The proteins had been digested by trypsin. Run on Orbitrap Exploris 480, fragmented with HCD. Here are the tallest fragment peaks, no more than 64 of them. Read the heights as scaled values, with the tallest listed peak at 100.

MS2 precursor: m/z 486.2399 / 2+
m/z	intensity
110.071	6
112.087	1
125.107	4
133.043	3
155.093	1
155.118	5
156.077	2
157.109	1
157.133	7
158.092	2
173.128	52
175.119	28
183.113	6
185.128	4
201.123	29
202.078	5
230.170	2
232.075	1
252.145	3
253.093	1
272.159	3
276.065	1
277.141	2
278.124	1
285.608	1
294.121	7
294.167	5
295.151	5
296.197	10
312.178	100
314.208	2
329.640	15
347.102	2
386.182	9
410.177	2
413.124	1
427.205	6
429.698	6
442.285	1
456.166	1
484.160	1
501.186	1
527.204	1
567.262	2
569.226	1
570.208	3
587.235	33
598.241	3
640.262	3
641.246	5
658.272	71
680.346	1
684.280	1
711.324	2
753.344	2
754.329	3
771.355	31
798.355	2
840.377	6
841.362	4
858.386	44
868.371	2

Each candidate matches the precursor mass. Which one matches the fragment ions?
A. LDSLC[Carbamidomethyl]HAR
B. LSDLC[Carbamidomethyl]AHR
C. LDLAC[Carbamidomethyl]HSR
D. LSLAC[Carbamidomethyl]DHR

D: LSLAC[Carbamidomethyl]DHR.

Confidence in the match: almost certain
Fragment matches:
- imm H, 110.07
- imm R-17, 112.09
- imm C(cam), 133.04
- y1-18, 157.11
- int LA-28, 157.13
- y1-17, 158.09
- a2, 173.13
- y1, 175.12
- b2-18, 183.11
- int LA, 185.13
- b2, 201.12
- int AC[Carbamidomethyl], 232.08
- int DH, 253.09
- int SLA, 272.16
- int C[Carbamidomethyl]D, 276.07
- y4-17^2, 285.61
- y4^2, 294.12
- y2-18, 294.17
- y2-17, 295.15
- b3-18, 296.20
- y2, 312.18
- b3, 314.21
- y5^2, 329.64
- int AC[Carbamidomethyl]D, 347.10
- y6^2, 386.18
- y3-17, 410.18
- int C[Carbamidomethyl]DH, 413.12
- y3, 427.21
- y7^2, 429.70
- int AC[Carbamidomethyl]DH, 484.16
- y4-18, 569.23
- y4-17, 570.21
- y4, 587.24
- y5-18, 640.26
- y5-17, 641.25
- y5, 658.27
- y6-18, 753.34
- y6-17, 754.33
- y6, 771.36
- y7-18, 840.38
- y7-17, 841.36
- y7, 858.39